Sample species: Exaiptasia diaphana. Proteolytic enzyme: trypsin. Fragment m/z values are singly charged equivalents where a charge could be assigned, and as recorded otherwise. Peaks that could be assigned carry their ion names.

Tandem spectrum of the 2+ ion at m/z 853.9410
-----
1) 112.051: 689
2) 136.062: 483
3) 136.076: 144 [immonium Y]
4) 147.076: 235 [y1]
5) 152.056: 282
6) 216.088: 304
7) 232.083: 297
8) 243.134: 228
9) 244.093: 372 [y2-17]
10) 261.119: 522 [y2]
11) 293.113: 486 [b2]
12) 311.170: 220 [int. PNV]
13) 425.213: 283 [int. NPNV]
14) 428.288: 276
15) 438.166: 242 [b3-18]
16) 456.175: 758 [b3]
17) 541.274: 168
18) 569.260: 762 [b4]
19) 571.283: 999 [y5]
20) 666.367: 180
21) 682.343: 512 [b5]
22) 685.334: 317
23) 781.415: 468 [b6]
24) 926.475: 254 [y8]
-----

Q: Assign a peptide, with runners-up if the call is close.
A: EYYLIVIQNPNVNQ
Posterior probability: 99%

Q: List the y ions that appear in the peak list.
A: y1, y2, y5 and y8.

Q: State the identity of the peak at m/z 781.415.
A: That peak, m/z 781.415, is b6: the first 6 residues (EYYLIV), charge 1+.

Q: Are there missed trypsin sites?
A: Missed sites: 0.